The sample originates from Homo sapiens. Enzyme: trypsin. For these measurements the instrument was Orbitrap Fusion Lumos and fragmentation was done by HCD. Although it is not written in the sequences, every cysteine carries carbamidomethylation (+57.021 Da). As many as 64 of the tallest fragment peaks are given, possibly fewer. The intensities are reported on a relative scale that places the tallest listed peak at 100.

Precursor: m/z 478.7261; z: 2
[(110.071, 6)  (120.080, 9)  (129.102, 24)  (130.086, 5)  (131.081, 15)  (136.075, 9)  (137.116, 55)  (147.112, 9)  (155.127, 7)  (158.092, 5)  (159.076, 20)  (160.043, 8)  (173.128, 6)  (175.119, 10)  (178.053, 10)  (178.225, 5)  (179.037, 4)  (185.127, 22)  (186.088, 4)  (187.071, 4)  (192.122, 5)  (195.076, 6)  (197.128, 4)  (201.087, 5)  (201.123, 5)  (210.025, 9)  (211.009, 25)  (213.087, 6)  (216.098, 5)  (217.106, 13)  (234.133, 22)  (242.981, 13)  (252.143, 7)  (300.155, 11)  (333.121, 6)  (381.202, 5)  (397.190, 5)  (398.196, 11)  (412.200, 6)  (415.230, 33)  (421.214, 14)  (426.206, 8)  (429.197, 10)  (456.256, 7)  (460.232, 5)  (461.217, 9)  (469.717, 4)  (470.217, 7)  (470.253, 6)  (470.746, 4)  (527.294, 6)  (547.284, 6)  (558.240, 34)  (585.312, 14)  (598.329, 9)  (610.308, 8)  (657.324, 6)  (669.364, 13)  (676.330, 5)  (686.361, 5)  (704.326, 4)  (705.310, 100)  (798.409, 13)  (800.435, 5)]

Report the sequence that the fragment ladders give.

The neutral mass of the precursor (m/z 478.7261, 2+) is 955.438 Da.

The y ions, taken from the C-terminus, build up from water plus a proton (19.018):
y1 185.127: +166.109 = R(+10.01)
y2 300.155: +115.028 = D
y3 429.197: +129.042 = E
y4 558.240: +129.043 = E
y5 705.310: +147.070 = F
Between the last y ion and the whole peptide (MH+): 251.13 = residues left unassigned

From these steps alone: (251.13 Da)FEEDR(+10).

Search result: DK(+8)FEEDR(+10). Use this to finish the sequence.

The gap of 251.13 is DK(+8), calculated 251.136.
Whole peptide: calculated 955.437 Da, measured 955.438.

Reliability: confident, 99%
What each peak is:
- y5, 705.310
- y4, 558.240
- b2-H2O, 234.133
- y1, 185.127
- y6^2, 421.214
- y2, 300.155
- y3, 429.197
- immonium F, 120.080
- b2, 252.143
- parent-NH3^2, 470.217
- b3-H2O, 381.202
- parent-H2O^2, 469.717